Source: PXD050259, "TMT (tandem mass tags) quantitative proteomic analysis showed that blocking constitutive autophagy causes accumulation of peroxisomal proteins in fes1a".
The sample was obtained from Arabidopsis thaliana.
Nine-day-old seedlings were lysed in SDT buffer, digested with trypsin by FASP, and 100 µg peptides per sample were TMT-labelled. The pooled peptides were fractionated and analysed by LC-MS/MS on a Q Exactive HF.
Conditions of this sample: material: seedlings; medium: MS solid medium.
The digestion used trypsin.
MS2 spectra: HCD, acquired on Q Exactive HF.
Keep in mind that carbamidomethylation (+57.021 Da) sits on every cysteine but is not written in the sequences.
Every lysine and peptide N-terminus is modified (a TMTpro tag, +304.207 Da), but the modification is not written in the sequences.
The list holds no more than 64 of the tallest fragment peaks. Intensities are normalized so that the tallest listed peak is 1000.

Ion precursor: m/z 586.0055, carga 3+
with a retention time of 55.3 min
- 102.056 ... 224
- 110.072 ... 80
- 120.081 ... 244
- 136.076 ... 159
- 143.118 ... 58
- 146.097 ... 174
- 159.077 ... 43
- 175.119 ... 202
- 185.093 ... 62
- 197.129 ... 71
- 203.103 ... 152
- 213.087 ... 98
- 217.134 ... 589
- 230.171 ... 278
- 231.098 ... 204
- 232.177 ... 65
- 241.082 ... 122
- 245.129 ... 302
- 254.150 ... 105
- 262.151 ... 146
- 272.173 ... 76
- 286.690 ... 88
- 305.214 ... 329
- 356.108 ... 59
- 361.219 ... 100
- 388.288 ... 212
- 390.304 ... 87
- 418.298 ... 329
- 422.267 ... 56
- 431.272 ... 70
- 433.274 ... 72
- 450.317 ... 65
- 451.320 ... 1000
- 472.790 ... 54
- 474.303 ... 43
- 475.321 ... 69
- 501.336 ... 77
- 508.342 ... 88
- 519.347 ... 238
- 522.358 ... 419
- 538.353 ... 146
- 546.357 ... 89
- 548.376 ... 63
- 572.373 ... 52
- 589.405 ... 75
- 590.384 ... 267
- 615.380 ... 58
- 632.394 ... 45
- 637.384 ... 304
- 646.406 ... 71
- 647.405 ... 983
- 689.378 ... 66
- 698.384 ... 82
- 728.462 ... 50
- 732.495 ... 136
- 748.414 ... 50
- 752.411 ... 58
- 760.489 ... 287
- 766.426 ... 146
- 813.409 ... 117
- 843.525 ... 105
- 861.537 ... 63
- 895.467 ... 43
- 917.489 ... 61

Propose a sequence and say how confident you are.
1) LTAGLTEEDAK [0.99]

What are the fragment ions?
immonium E 102.056
internal TE-CO 203.103
internal TE-H2O 213.087
internal TE 231.098
intact tag 305.214
a1 390.304
b1 418.298
y1 451.320
b2-H2O 501.336
b2 519.347
y2 522.358
b3-H2O 572.373
b3 590.384
y3 637.384
b4 647.405
a5 732.495
y4-H2O 748.414
b5 760.489
y4 766.426
b6-H2O 843.525
b6 861.537
y5 895.467

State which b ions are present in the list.
b1, b2, b3, b4, b5 and b6.

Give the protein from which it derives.
ATP synthase small subunit 6-A, mitochondrial (ATP6, P0DO44), residues 35 to 45 (not unique: other genes encoding it, 2).